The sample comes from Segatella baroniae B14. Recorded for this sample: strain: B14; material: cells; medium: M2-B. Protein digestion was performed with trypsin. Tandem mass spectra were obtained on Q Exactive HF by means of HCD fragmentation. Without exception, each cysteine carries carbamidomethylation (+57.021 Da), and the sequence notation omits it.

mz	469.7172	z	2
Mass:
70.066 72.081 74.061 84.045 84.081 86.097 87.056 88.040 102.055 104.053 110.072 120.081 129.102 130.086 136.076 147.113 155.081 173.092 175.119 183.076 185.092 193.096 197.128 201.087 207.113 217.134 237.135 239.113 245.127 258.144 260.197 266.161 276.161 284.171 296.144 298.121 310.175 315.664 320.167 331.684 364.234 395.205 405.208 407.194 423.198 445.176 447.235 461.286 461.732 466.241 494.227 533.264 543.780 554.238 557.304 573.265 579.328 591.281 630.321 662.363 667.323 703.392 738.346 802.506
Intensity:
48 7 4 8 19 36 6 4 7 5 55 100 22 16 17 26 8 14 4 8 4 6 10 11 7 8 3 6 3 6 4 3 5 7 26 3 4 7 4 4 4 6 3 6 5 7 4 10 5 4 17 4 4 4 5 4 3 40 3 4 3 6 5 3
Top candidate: EAFPSMEK, probability 99%
Modifications: none
Molecular formula: C41H63N9O14S
Share of listed intensity explained: 58%
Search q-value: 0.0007
Measured neutral mass: 937.420 Da
Fragment annotation: 120.081: immonium F, 70.066: immonium P, 591.281: y5, 147.113: y1, 296.144: y5++, 129.102: y1-H2O, 84.081: immonium K-NH3, 494.227: y4, 130.086: y1-NH3, 173.092: a2, 201.087: b2, 183.076: b2-H2O, 84.045: immonium E-H2O, 217.134: internal-FP-CO, 445.176: internal-PSME, 102.055: a1, 258.144: y2-H2O, 407.194: y3, 104.053: immonium M, 738.346: y6, 185.092: internal-PS, 573.265: y5-H2O, 245.127: internal-FP